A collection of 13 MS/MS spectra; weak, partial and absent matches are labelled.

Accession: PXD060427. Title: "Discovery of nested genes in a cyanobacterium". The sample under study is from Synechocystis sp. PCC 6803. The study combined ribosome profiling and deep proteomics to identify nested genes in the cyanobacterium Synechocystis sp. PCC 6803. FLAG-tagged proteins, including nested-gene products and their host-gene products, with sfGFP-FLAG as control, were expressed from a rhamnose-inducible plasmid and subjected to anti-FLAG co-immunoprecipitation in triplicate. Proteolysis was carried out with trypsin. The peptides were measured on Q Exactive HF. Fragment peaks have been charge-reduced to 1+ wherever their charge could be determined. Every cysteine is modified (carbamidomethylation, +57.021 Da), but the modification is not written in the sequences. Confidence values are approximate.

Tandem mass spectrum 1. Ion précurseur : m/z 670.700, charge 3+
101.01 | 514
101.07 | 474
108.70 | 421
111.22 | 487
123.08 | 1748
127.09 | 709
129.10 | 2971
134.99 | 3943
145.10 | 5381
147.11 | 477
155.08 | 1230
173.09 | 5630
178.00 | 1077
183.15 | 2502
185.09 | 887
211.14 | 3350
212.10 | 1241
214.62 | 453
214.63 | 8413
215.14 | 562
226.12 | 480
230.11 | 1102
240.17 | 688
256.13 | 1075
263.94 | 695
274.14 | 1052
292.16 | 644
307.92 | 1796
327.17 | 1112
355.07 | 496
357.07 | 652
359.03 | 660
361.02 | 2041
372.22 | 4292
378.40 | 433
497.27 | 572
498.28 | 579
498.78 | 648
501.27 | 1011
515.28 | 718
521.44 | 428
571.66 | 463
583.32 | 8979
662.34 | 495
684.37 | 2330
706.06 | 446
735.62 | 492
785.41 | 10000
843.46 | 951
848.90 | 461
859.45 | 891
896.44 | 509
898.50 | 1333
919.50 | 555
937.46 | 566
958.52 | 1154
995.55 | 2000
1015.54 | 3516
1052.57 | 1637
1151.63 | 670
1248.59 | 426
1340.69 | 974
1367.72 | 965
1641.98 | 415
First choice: TATAGIKTDVGPITTPNPQK, probability 0.99
Chemical formula: C87H148N24O30
Explained intensity: 68%
Annotation: immonium Q = 101.07 | y1-H2O = 129.10 | a2 = 145.10 | y1 = 147.11 | b2-H2O = 155.08 | b2 = 173.09 | int PI-CO = 183.15 | int PI = 211.14 | int PN = 212.10 | int IT = 215.14 | int PQ = 226.12 | int TAG = 230.11 | b3-H2O = 256.13 | b3 = 274.14 | y5²⁺ = 292.16 | b4-H2O = 327.17 | y3 = 372.22 | b6-H2O = 497.27 | y9²⁺ = 498.28 | y9²⁺+i = 498.78 | b6 = 515.28 | y5 = 583.32 | y6 = 684.37 | y7 = 785.41 | b9 = 859.45 | y8 = 898.50 | y18²⁺ = 919.50 | b10 = 958.52 | y9 = 995.55 | b11 = 1015.54 | y10 = 1052.57 | y11 = 1151.63 | y13 = 1367.72

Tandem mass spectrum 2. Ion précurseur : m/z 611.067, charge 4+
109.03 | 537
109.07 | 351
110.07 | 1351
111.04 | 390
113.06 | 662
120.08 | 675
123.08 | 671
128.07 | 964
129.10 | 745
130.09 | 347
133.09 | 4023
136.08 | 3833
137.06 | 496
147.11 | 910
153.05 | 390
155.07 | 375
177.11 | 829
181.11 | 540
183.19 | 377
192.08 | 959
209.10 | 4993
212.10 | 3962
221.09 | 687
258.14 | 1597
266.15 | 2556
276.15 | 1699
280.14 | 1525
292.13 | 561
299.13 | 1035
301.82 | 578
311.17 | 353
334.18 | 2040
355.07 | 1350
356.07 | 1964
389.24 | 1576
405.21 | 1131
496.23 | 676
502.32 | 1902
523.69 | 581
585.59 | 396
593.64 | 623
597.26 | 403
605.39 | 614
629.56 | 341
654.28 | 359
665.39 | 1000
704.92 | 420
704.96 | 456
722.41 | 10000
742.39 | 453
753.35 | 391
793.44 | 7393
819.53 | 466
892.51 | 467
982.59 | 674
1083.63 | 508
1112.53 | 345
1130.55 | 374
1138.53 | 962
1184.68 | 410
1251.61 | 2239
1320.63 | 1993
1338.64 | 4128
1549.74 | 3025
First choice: AHASTEGVTHFLSPNVAGYLIEK, probability 0.99
Chemical formula: C110H169N29O34
Explained intensity: 73%
Annotation: immonium H = 110.07 | immonium F = 120.08 | y1-H2O = 129.10 | y1-NH3 = 130.09 | immonium Y = 136.08 | y1 = 147.11 | a2 = 181.11 | b2 = 209.10 | int PN = 212.10 | int GY = 221.09 | y2-H2O = 258.14 | y2 = 276.15 | b3 = 280.14 | int AGY = 292.13 | b6²⁺ = 299.13 | int PNV = 311.17 | int GYL = 334.18 | y3 = 389.24 | int AGYL = 405.21 | b10²⁺ = 496.23 | y4 = 502.32 | b6 = 597.26 | b7 = 654.28 | y5 = 665.39 | y6 = 722.41 | b8 = 753.35 | y7 = 793.44 | y8 = 892.51 | b11 = 1138.53 | b12 = 1251.61 | b13-H2O = 1320.63 | b13 = 1338.64 | b15 = 1549.74

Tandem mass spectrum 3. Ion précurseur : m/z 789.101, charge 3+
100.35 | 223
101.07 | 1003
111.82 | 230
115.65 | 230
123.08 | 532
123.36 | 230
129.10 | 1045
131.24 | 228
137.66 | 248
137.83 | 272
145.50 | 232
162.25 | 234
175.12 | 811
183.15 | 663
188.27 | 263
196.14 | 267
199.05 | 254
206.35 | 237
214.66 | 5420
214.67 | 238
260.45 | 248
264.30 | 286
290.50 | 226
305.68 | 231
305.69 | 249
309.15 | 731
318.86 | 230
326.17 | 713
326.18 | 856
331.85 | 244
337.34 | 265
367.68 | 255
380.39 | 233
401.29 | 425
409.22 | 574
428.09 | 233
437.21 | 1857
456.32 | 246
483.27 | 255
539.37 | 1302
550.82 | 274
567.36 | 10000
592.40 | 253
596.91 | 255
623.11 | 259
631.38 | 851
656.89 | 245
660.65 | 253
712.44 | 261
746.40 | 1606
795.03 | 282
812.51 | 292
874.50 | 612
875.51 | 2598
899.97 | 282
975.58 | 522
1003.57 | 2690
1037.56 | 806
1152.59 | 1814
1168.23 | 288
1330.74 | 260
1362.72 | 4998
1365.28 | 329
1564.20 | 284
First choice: RLSPLPPNQPIDYKDTELLR, probability 0.99
Chemical formula: C106H173N29O32
Explained intensity: 64%
Annotation: immonium Q = 101.07 | y1 = 175.12 | int PPN = 309.15 | int PID = 326.17 | y3 = 401.29 | int PPNQ = 437.21 | a5 = 539.37 | b10²⁺ = 550.82 | b5 = 567.36 | y5 = 631.38 | y6 = 746.40 | y7 = 874.50 | b8 = 875.51 | y15²⁺ = 899.97 | a9 = 975.58 | b9 = 1003.57 | y8 = 1037.56 | y9 = 1152.59 | y11 = 1362.72

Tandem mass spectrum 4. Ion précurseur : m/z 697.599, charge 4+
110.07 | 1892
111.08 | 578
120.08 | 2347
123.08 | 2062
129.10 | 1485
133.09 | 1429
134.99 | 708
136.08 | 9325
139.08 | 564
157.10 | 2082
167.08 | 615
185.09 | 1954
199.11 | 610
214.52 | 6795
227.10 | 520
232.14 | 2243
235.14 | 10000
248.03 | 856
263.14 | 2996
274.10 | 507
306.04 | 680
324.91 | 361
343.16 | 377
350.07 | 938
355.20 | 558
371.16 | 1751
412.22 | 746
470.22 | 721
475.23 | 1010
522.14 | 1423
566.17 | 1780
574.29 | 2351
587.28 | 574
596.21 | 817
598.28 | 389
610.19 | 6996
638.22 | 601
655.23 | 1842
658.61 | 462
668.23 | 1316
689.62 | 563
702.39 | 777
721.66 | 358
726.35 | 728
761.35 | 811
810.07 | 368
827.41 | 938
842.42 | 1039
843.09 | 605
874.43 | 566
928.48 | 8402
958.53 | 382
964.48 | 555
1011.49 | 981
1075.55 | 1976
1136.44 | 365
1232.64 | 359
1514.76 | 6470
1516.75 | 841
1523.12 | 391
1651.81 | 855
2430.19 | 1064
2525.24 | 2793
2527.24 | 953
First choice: VYPSGEVQYLHPADGVFPEKVNEGR, probability 0.90
Chemical formula: C126H187N33O39
Explained intensity: 62%
Annotation: immonium H = 110.07 | immonium F = 120.08 | int GV-CO = 129.10 | immonium Y = 136.08 | int GV = 157.10 | int PS-H2O = 167.08 | int PS = 185.09 | int PE-CO = 199.11 | int PE = 227.10 | y2 = 232.14 | a2 = 235.14 | b2 = 263.14 | int SGE = 274.10 | int VNE = 343.16 | int PEK = 355.20 | int PSGE = 371.16 | int PSGEV = 470.22 | y4 = 475.23 | y5 = 574.29 | int PADGVF = 587.28 | int PSGEVQ = 598.28 | y6 = 702.39 | y22³⁺ = 810.07 | y23³⁺ = 842.42 | y8 = 928.48 | y17²⁺ = 964.48 | y9 = 1075.55 | y14 = 1514.76 | y15 = 1651.81 | y23 = 2525.24

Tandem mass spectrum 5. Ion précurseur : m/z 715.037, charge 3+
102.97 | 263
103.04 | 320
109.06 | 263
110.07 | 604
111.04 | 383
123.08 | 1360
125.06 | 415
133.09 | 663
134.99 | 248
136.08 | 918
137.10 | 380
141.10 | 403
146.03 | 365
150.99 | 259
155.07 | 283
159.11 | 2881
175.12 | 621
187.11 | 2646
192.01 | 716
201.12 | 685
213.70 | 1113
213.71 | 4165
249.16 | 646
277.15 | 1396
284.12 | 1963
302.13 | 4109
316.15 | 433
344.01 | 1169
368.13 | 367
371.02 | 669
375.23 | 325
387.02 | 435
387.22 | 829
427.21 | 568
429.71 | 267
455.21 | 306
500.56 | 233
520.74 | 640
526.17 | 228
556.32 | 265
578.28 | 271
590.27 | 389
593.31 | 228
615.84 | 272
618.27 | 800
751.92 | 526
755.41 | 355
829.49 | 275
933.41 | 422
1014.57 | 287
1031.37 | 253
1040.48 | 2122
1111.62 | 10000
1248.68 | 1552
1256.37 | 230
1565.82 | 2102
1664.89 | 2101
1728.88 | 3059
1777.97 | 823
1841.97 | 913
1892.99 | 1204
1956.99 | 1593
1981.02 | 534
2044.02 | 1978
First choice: VSDLYGM(ox)IHPNALNNLTVR, probability 0.99
Chemical formula: C93H151N27O29S
Explained intensity: 66%
Annotation: immonium H = 110.07 | immonium Y = 136.08 | a2 = 159.11 | y1 = 175.12 | b2 = 187.11 | int TV = 201.12 | int LY-CO = 249.16 | int LY = 277.15 | b3-H2O = 284.12 | b3 = 302.13 | int SDL = 316.15 | int YGM(ox) = 368.13 | y3 = 375.23 | int GM(ox)IH = 455.21 | y10²⁺ = 556.32 | b5 = 578.28 | y11-H2O²⁺ = 615.84 | y7 = 829.49 | y9 = 1014.57 | y10 = 1111.62 | y11 = 1248.68 | y14 = 1565.82 | y15-CH4SO = 1664.89 | y15 = 1728.88 | y16-CH4SO = 1777.97 | y16 = 1841.97 | y17-CH4SO = 1892.99 | y17 = 1956.99 | y18 = 2044.02

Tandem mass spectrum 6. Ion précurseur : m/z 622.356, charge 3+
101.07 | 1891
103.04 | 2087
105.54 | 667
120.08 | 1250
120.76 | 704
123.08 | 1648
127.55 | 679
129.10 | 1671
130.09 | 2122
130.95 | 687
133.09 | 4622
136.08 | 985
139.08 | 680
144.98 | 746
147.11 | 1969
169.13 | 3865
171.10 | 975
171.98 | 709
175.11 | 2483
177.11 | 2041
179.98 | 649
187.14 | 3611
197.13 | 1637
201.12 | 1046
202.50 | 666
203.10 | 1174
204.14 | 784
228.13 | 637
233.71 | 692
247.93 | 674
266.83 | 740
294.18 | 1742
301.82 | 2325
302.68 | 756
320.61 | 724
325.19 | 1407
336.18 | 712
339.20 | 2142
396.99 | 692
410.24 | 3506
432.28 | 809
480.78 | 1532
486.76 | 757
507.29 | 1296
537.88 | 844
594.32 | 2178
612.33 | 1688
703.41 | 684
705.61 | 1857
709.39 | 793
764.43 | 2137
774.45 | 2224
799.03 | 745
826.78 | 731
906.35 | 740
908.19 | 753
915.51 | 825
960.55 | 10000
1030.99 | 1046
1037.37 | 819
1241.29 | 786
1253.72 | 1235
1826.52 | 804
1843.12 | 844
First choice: TTPIQAPPVPVQYQVVK, probability 0.90
Chemical formula: C87H141N21O24
Explained intensity: 44%
Annotation: immonium Q = 101.07 | y1-H2O = 129.10 | y1-NH3 = 130.09 | immonium Y = 136.08 | y1 = 147.11 | a2 = 175.11 | b2 = 203.10 | int PPV = 294.18 | int PVQ = 325.19 | int PIQ = 339.20 | int PIQA = 410.24 | y8²⁺ = 480.78 | int PIQAP = 507.29 | b6-H2O = 594.32 | b6 = 612.33 | b7 = 709.39 | y6 = 764.43 | y8 = 960.55 | y11 = 1253.72

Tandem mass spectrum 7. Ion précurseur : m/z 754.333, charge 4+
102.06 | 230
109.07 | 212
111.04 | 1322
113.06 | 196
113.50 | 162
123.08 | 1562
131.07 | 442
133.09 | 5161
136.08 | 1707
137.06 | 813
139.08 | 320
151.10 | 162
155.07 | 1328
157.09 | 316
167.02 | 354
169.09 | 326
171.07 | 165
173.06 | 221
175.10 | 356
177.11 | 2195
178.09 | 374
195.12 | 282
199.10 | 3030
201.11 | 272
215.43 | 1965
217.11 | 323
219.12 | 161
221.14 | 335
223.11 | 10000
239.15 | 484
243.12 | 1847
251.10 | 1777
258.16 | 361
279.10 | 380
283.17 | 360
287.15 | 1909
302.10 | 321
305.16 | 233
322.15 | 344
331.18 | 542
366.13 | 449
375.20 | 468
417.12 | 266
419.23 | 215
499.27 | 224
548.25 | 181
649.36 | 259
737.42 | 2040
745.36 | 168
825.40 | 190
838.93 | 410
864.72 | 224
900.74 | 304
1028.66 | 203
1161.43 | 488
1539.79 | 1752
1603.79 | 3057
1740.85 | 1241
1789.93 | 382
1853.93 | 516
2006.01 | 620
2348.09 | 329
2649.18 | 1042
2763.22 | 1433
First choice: SYDGEDDYSELHPNISRPDIYPEM(ox)R, probability 0.90
Chemical formula: C129H188N34O48S
Explained intensity: 42%
Annotation: immonium E = 102.06 | immonium Y = 136.08 | a2 = 223.11 | b2 = 251.10 | y2-CH4SO = 258.16 | int DGE = 302.10 | y2 = 322.15 | b3 = 366.13 | int DGED = 417.12 | y4 = 548.25 | y12-NH3²⁺ = 745.36 | y21³⁺ = 864.72 | y13-CH4SO = 1539.79 | y13 = 1603.79 | y14 = 1740.85 | y15-CH4SO = 1789.93 | y15 = 1853.93 | y17-CH4SO = 2006.01 | y19 = 2348.09 | y22 = 2649.18

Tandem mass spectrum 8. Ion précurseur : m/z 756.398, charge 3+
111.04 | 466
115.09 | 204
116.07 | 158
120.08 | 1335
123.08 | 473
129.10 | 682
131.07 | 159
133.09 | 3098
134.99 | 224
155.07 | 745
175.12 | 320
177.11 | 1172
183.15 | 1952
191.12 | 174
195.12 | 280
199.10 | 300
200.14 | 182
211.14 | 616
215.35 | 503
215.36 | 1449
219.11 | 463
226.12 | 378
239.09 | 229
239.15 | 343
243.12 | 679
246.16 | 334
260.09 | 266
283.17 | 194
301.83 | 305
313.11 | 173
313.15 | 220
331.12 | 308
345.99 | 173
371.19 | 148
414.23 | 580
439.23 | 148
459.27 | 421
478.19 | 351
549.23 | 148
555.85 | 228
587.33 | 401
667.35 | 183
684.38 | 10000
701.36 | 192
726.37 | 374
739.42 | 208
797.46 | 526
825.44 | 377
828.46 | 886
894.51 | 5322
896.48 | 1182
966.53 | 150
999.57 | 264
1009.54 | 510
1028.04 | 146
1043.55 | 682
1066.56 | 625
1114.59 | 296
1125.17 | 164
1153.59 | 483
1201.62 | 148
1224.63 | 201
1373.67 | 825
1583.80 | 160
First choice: AKVDPSQVAFASGDPIPQNVAR, probability 0.99
Chemical formula: C99H159N29O32
Explained intensity: 67%
Annotation: immonium F = 120.08 | y1 = 175.12 | int PI-CO = 183.15 | int AF-CO = 191.12 | b2 = 200.14 | int PI = 211.14 | int AF = 219.11 | int PQ = 226.12 | y2 = 246.16 | int SGD = 260.09 | int PSQ = 313.15 | int ASGD = 331.12 | b4 = 414.23 | int PQNV = 439.23 | y4 = 459.27 | y5 = 587.33 | y6-NH3 = 667.35 | y6 = 684.38 | b7 = 726.37 | y7 = 797.46 | b8 = 825.44 | y8 = 894.51 | b9 = 896.48 | y9 = 1009.54 | b10 = 1043.55 | y10 = 1066.56 | b11 = 1114.59 | y11 = 1153.59 | b12 = 1201.62 | y12 = 1224.63 | b14 = 1373.67 | b16 = 1583.80

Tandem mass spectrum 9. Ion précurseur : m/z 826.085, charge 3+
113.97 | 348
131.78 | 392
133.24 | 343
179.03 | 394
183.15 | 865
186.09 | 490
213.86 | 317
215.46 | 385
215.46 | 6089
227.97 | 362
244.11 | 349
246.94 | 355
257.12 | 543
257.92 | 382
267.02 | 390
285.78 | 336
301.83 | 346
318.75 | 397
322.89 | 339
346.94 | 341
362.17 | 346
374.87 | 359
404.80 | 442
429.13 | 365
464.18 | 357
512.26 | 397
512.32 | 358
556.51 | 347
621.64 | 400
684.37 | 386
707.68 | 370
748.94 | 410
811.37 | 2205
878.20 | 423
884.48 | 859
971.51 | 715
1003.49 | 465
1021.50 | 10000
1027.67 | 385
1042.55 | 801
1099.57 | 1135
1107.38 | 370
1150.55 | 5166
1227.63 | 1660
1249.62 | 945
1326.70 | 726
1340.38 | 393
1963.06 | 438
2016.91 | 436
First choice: LRELATEASAGQVEPINSNSSFR, probability 0.90
Chemical formula: C104H170N32O38
Explained intensity: 57%
Annotation: int GQ = 186.09 | int AGQ = 257.12 | b4 = 512.32 | y7 = 811.37 | b8 = 884.48 | b9 = 971.51 | y9-H2O = 1003.49 | y9 = 1021.50 | b10 = 1042.55 | b11 = 1099.57 | y10 = 1150.55 | b12 = 1227.63 | y11 = 1249.62 | b13 = 1326.70

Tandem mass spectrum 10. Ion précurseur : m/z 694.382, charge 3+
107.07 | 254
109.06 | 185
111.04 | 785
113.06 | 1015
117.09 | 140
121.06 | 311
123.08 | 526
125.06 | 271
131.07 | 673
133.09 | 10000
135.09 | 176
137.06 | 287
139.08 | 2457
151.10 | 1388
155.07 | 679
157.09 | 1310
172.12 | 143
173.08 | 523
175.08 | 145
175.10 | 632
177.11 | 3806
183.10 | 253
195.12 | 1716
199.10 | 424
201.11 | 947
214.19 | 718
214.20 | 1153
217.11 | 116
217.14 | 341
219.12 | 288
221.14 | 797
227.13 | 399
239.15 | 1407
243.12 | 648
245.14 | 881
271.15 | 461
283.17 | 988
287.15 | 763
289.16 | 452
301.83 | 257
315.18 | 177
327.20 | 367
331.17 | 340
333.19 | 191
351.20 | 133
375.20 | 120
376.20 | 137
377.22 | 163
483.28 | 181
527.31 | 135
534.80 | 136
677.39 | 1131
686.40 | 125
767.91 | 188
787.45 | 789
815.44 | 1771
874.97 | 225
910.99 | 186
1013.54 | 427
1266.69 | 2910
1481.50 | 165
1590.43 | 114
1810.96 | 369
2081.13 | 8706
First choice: MLATIREPRPELSPFAPR, probability 0.60
Annotation: a2 = 217.14 | b9²⁺ = 534.80 | b6 = 686.40 | y13-NH3²⁺ = 767.91 | y7 = 787.45 | b7 = 815.44 | y15-NH3²⁺ = 874.97 | y9 = 1013.54 | y11 = 1266.69 | prec = 2081.13

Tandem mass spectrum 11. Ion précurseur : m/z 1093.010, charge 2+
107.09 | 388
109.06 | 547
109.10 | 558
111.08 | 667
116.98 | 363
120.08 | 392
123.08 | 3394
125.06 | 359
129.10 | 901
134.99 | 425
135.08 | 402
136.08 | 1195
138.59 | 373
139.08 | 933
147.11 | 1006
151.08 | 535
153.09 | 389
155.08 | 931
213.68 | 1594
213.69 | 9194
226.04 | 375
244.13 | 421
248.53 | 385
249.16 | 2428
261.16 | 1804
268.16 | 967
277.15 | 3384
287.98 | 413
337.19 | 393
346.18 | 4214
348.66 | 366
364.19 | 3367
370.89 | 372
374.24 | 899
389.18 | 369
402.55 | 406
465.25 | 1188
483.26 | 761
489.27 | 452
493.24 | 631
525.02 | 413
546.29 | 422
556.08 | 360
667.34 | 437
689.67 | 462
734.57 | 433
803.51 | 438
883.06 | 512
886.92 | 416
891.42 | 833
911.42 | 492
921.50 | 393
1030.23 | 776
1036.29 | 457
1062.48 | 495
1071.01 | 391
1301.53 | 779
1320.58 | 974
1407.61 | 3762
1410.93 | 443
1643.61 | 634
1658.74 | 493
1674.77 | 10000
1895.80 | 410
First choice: IYSFPGLSGSNGNGSNSGDINK, probability 0.99
Chemical formula: C92H141N27O35
Explained intensity: 55%
Annotation: immonium F = 120.08 | y1-H2O = 129.10 | immonium Y = 136.08 | y1 = 147.11 | int PG = 155.08 | y2-NH3 = 244.13 | a2 = 249.16 | y2 = 261.16 | int PGL = 268.16 | b2 = 277.15 | b3-H2O = 346.18 | b3 = 364.19 | y3 = 374.24 | int SFPG = 389.18 | y4 = 489.27 | b4-H2O = 493.24 | y5 = 546.29 | y9 = 891.42 | y19²⁺ = 911.42 | y11 = 1062.48 | y14 = 1320.58 | y15 = 1407.61 | y18 = 1674.77

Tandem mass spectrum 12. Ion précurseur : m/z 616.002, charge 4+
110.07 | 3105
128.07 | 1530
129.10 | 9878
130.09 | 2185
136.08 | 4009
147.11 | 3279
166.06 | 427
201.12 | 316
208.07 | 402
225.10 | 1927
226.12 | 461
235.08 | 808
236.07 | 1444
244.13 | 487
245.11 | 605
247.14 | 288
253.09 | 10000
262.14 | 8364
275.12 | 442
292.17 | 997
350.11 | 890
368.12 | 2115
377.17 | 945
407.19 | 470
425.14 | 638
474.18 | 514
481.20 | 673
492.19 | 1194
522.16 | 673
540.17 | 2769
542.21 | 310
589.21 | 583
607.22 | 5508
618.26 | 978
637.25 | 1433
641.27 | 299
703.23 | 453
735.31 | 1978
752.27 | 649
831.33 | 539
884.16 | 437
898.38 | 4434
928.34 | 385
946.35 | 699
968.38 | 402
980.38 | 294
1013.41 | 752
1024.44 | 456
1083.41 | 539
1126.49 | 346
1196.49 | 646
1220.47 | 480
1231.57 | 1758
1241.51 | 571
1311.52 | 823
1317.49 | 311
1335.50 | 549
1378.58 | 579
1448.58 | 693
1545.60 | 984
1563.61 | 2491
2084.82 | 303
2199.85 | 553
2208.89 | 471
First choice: (ac)-M(ox)DTKGCTTTNSPSTPCQNCSR, probability 0.60
Annotation: b12-NH3 = 1335.50 | b19 = 2199.85

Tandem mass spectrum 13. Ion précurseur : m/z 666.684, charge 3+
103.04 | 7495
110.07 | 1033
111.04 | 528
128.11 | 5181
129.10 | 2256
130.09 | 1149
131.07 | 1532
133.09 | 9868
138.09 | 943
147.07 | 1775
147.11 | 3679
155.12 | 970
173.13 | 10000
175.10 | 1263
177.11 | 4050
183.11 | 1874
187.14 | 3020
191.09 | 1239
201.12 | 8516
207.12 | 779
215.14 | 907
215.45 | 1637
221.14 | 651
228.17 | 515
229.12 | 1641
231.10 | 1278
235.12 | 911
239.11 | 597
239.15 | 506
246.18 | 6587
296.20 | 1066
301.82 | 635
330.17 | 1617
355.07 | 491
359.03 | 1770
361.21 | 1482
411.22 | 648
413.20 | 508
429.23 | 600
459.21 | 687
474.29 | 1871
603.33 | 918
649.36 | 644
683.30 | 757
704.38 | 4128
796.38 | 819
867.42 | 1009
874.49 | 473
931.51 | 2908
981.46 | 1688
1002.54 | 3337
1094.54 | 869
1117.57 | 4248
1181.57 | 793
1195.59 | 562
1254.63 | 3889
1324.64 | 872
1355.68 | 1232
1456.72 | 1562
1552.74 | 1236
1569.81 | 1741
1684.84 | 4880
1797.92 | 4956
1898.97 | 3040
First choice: VTIDLTTHDAGGITELDVK, probability 0.99
Chemical formula: C86H144N22O32
Explained intensity: 64%
Annotation: immonium H = 110.07 | y1-H2O = 129.10 | y1-NH3 = 130.09 | y1 = 147.11 | a2 = 173.13 | b2-H2O = 183.11 | int TI-CO = 187.14 | b2 = 201.12 | int TI = 215.14 | y2-H2O = 228.17 | int ID = 229.12 | int TE = 231.10 | int TH = 239.11 | y2 = 246.18 | b3-H2O = 296.20 | int TID = 330.17 | y3 = 361.21 | b4-H2O = 411.22 | b4 = 429.23 | int TELD = 459.21 | y4 = 474.29 | y5 = 603.33 | y6 = 704.38 | y8 = 874.49 | y9 = 931.51 | y10 = 1002.54 | y11 = 1117.57 | b12 = 1181.57 | y12 = 1254.63 | y13 = 1355.68 | y14 = 1456.72 | y15 = 1569.81 | y16 = 1684.84 | y17 = 1797.92 | y18 = 1898.97